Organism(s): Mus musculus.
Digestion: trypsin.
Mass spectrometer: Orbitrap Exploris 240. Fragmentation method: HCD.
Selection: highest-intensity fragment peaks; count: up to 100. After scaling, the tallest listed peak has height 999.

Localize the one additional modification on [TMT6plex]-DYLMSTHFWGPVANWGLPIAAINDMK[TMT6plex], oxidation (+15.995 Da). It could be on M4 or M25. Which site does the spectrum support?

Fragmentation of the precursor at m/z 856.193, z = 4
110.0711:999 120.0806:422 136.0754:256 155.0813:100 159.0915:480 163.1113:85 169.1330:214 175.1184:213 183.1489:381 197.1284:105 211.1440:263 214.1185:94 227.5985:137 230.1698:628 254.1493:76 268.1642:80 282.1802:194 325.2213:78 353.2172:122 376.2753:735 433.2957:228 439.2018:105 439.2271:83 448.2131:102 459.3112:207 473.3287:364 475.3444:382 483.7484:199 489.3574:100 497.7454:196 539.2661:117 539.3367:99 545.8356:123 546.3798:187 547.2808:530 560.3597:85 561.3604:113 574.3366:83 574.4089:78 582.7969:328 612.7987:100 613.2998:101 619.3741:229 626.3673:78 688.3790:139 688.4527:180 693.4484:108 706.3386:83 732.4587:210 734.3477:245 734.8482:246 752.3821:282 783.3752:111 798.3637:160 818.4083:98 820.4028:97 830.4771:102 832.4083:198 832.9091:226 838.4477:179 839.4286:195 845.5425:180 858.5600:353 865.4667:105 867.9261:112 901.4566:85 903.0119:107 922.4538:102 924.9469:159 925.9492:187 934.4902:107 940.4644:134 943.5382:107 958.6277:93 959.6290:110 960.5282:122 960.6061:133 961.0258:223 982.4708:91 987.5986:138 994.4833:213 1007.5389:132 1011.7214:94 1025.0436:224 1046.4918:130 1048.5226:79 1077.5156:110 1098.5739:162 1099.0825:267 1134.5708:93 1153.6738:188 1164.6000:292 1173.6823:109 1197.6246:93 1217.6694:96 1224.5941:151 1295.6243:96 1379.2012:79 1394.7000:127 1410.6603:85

The evidence from b10 2+ at 734.3477, b4 at 752.3821 and b12 2+ at 832.4083 fits M25 and not M4. The modification lies on M25, hence [TMT6plex]-DYLMSTHFWGPVANWGLPIAAINDM[Oxidation]K[TMT6plex].

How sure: 0.99
Peak assignments: Imm-H 110.0711; Imm-F 120.0806; Imm-Y 136.0754; Imm-W 159.0915; whole tag 230.1698; internal GPV 254.1493; internal PVA 268.1642; internal PIA 282.1802; internal PIAA 353.2172; y1 376.2753; y2-CH4SO 459.3112; b7 2+ 539.2661; y3-CH4SO 574.3366; b8 2+ 612.7987; b8 2+ isotope 613.2998; y4-CH4SO 688.3790; b10 2+ 734.3477; b10 2+ isotope 734.8482; b4 752.3821; b12 2+ 832.4083; b12 2+ isotope 832.9091; b5 839.4286; y5 865.4667; b13 2+ 867.9261; b6-H2O 922.4538; b14 2+ 924.9469; b6 940.4644; y7-CH4SO 943.5382; y7 1007.5389; b16 2+ 1046.4918; b7 1077.5156; y9-CH4SO 1153.6738; y19-NH3 2+ 1164.6000; y9 1217.6694; b8 1224.5941; b9 1410.6603
Another precursor seems to contribute: [TMT6plex]-YM[Oxidation]NSGPVVAMVWEGLNVVK[TMT6plex], charge 3, m/z 856.46; its peaks: y2 475.3444; y3 574.4089; y4 688.4527; b5 798.3637; y6 858.5600; y7 987.5986; b7 994.4833; y8 1173.6823; b10 1295.6243; b11 1394.7000